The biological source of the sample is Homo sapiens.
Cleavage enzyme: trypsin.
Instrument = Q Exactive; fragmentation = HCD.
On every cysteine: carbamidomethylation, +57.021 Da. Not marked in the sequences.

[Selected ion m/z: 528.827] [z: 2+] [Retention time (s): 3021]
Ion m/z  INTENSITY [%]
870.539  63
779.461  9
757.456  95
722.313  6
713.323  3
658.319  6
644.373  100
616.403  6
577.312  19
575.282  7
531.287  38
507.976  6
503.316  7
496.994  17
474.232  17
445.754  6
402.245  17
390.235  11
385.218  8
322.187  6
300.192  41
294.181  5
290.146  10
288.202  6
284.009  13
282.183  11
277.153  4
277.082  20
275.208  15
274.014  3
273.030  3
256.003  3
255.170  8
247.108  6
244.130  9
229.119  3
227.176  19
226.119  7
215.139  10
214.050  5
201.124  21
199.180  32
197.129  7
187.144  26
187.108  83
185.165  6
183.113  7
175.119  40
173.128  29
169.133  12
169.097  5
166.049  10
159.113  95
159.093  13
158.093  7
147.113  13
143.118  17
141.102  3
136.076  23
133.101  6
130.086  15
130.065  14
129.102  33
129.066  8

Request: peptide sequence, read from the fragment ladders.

The precursor appears at m/z 528.827 with charge 2+; its neutral mass is 1055.639 Da.

y series, C-terminal end first, starting from the mass of water plus a proton (19.018):
y1 175.119: +156.101 = R
y2 288.202: +113.083 = L/I
y3 402.245: +114.043 = N
y4 531.287: +129.042 = E
y5 644.373: +113.086 = L/I
y6 757.456: +113.083 = L/I
y7 870.539: +113.083 = L/I
Delta (MH+ - last y): 186.11 = possibly S + V (order not shown)

Reading from the N-terminal end, the b series starts at a proton (1.007):
b2 187.108: +186.101 = possibly S + V (order not shown)
b3 300.192: +113.084 = L/I

Result: [186.101 Da]LLLENLR, incomplete where a mass is shown. Read L as L or I.

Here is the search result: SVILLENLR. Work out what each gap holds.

186.101 = SV (calculated 186.100)
Calculated mass 1055.634 Da; observed 1055.639 Da.

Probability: 0.99
Annotation:
158.093  y(1)-17
159.113  a(2)
169.097  b(2)-18
175.119  y(1)
187.108  b(2)
199.180  int IL-28
227.176  int IL
282.183  b(3)-18
288.202  y(2)
300.192  b(3)
385.218  y(3)-17
402.245  y(3)
531.287  y(4)
644.373  y(5)
757.456  y(6)
870.539  y(7)